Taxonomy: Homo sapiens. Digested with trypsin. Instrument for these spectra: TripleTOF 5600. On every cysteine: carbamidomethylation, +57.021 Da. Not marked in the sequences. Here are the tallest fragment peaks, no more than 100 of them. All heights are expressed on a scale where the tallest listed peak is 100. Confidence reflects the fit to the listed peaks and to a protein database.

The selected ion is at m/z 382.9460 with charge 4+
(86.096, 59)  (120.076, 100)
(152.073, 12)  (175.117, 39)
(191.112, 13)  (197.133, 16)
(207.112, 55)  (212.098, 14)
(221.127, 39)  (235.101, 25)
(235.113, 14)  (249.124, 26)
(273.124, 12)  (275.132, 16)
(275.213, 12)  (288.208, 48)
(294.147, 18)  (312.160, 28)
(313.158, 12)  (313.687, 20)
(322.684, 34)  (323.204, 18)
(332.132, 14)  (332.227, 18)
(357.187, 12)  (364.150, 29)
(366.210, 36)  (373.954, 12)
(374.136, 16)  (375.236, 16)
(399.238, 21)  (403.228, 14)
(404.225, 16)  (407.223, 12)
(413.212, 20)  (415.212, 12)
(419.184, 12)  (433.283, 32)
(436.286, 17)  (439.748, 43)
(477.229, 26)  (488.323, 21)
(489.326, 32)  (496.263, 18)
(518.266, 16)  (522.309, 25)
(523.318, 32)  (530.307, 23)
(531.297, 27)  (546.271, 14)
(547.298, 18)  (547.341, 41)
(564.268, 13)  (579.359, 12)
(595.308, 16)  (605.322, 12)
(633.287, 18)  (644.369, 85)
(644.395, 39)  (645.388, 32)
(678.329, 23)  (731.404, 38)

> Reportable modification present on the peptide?
None.

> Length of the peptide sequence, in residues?
Its length is 14 residues.

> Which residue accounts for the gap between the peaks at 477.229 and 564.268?
The gap is 87.039, which matches serine (S), residue mass 87.032.

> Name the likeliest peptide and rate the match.
LTFDSSFSPNTGKK
ID confidence: 0.98

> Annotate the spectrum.
86.096	imm(L/I)
313.687	y6-H2O++
322.684	y6++
332.227	y3
364.150	internal-TFD
366.210	y7++
433.283	y4
439.748	y8++
477.229	b4
518.266	y10-NH3++
564.268	b5
633.287	b6-H2O
644.369	y6
731.404	y7

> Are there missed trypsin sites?
Number missed: 1, directly after K13.

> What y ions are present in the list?
y3, y4, y6, y7 and y8.

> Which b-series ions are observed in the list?
b4 and b5.